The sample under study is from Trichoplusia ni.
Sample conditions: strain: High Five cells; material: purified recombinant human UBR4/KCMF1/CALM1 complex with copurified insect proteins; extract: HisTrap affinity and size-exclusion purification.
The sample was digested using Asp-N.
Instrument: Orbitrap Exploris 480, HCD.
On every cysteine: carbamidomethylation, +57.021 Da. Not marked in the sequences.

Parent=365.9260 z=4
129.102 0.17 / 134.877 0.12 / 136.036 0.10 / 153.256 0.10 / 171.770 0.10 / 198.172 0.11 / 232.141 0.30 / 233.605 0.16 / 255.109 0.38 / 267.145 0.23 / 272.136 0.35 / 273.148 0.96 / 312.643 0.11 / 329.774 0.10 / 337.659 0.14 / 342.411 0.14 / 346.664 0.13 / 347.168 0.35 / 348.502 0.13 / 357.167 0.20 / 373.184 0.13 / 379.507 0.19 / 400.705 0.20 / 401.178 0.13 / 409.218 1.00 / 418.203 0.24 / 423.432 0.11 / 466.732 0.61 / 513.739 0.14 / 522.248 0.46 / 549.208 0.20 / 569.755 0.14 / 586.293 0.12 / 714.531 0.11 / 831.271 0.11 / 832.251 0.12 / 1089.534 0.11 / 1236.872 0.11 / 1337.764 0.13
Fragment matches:
  409.218 y7^2
  273.148 y7^3
  466.732 y8^2
  522.248 y9-NH3^2
  255.109 b2-NH3
  347.168 y3
  272.136 b2
  232.141 y2
  400.705 y7-NH3^2
  401.178 b3
  373.184 a3
  586.293 y5-H2O
Possible sequences: {"DREQDGREKDRG": 0.99}
Modified residues: none
Chemical formula: C55H93N23O24
Explained intensity: 57%
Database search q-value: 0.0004
Source protein: Protein PRRC2C-like (LOC113493000, A0A7E5VE28)
Residues: 387-398
Protein's organism: Trichoplusia ni
Precursor neutral mass: 1459.675 Da
Residues the ladder does not order: D1-R2, G6-K9, R11-G12